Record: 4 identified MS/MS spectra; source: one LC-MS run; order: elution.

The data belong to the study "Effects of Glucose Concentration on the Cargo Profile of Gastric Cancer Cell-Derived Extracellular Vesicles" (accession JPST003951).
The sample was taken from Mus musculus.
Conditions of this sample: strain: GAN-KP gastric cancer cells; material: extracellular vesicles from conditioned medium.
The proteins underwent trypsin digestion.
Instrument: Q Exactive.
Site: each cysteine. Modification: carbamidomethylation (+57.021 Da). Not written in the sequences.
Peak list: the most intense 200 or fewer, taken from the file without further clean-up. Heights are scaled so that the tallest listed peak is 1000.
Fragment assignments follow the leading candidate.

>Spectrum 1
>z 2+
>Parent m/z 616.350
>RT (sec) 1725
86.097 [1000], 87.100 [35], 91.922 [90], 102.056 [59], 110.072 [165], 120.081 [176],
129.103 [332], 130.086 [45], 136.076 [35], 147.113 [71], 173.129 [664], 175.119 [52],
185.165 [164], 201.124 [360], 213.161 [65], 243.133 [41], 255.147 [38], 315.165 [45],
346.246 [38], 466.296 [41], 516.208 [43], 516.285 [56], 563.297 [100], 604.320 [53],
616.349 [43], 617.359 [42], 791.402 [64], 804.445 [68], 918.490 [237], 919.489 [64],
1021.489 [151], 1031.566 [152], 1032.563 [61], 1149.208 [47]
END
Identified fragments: 147.113 is y1+; 346.246 is y3+; 604.320 is y5+; 804.445 is y7+; 918.490 is y8+; 1031.566 is y9+; 516.285 is y9++; 201.124 is b2+; 129.103 is y1-H2O+; 130.086 is y1-NH3+; 173.129 is a2+; 616.349 is precursor++; 243.133 is internal-LE; 315.165 is internal-LNS; 86.097 is immonium L/I; 102.056 is immonium E; 87.100 is immonium L/I M+1; 919.489 is y8+ M+1; 1032.563 is y9+ M+1
Best match: SLLNSLEEAKK
Probability correct: 99%

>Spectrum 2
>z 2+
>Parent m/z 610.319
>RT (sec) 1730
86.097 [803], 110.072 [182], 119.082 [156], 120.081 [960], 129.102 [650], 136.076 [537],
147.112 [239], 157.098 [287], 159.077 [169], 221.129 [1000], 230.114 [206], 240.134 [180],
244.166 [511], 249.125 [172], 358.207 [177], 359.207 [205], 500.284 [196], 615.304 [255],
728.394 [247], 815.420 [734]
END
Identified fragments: 147.112 is y1+; 244.166 is y2+; 358.207 is y3+; 500.284 is y5+; 615.304 is y6+; 728.394 is y7+; 815.420 is y8+; 157.098 is b2+; 240.134 is b3-H2O+; 129.102 is a2+; 159.077 is internal-GT; 221.129 is internal-TF-CO; 249.125 is internal-TF; 86.097 is immonium L/I; 120.081 is immonium F
Best match: VGTFSLDAANPK
Probability correct: 99%

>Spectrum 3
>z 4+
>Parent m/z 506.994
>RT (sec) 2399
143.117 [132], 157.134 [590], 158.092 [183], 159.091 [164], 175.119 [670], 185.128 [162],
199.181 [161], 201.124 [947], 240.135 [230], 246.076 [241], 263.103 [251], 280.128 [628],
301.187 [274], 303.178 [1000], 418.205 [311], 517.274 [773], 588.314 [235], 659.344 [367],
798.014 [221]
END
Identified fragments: 175.119 is y1+; 418.205 is y3+; 517.274 is y4+; 588.314 is y5+; 659.344 is y6+; 185.128 is b2+; 158.092 is y1-NH3+; 157.134 is a2+; 159.091 is immonium W
Best match: LALEQHNWNMEAAVQDR
Probability correct: 90%

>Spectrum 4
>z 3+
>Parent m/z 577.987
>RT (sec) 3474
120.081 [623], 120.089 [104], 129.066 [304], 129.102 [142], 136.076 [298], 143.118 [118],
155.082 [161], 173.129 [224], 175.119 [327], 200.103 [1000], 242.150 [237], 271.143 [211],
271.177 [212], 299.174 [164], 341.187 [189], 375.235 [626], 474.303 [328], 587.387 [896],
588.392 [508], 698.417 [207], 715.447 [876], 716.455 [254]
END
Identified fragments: 175.119 is y1+; 375.235 is y3+; 474.303 is y4+; 587.387 is y5+; 715.447 is y6+; 129.066 is b2+; 200.103 is b3+; 299.174 is b4+; 271.177 is y2-NH3+; 698.417 is y6-NH3+; 242.150 is internal-IQ; 120.081 is immonium F; 588.392 is y5+ M+1; 716.455 is y6+ M+1
Best match: GAAVASGFDGAIQLVSLR
Probability correct: 90%